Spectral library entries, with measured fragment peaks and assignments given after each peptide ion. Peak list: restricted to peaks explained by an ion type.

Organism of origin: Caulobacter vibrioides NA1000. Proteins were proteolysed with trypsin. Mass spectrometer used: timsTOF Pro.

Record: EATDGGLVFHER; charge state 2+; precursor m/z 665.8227
peak 302.135 11 "b3"
peak 399.144 6 "b4-H2O"
peak 400.722 7 "y6++"
peak 424.191 5 "y3-NH3"
peak 429.239 5 "y7++"
peak 441.218 30 "y3"
peak 513.193 30 "b6-H2O"
peak 515.259 8 "y9++"
peak 556.778 13 "y10-H2O++"
peak 565.779 22 "y10++"
peak 588.288 100 "y4"
peak 592.797 12 "y11-NH3++"
peak 601.302 6 "y11++"
peak 626.272 15 "b7-H2O"
peak 644.287 9 "b7"
peak 656.817 12 "prec-H2O++"
peak 657.322 33 "prec-NH3++"
peak 687.357 83 "y5"
peak 743.357 6 "b8"
peak 800.436 24 "y6"
peak 857.459 19 "y7"
peak 897.467 8 "y8-NH3"
peak 914.483 49 "y8"
peak 1029.520 19 "y9"
Confidence: 99%

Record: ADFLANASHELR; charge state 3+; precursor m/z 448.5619
peak 299.168 12 "internal LAN"
peak 334.137 8 "b3"
peak 356.694 9 "y6++"
peak 399.230 11 "y3-H2O"
peak 417.252 24 "y3"
peak 554.304 71 "y4"
peak 624.309 10 "y5-NH3"
peak 641.333 64 "y5"
peak 695.356 24 "y6-NH3"
peak 712.369 74 "y6"
peak 809.387 9 "y7-NH3"
peak 826.417 73 "y7"
peak 880.421 16 "y8-NH3"
peak 897.452 100 "y8"
peak 909.416 8 "b9-H2O"
Confidence: 99%